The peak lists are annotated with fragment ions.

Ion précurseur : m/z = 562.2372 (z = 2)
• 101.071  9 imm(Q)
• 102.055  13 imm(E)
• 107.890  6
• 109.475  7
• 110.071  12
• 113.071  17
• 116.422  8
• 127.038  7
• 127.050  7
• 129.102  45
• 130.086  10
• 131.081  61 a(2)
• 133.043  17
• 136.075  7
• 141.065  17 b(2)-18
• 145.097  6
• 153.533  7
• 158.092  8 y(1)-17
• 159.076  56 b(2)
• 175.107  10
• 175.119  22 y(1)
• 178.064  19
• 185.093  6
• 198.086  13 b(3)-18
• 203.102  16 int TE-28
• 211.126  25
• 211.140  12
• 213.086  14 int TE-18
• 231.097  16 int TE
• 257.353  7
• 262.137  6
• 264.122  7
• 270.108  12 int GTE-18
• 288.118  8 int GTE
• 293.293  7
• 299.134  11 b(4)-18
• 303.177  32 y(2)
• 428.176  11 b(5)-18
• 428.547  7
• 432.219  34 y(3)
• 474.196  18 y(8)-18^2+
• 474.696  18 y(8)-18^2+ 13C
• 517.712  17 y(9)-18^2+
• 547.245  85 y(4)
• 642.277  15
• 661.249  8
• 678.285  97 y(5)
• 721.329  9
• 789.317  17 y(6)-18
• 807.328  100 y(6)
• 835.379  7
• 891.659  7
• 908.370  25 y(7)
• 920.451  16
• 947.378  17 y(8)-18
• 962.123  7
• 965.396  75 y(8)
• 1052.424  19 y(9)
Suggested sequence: ASGTEMDEQR (confidence 99%)
PTMs: none
Chemical formula: C42H70N14O20S
Precursor error: -1.2 ppm
Matched intensity: 72%
Bond coverage: 9 of 9
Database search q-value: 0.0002

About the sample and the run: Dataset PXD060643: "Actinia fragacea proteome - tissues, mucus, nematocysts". Sampled organism(s): Actinia fragacea. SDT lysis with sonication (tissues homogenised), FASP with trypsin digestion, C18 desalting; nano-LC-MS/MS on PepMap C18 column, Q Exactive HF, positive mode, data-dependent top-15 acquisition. Experimental condition: material: nematocysts; extract: SDT buffer protein extract, trypsin digest. The protease here was trypsin. Acquisition instrument: Q Exactive HF.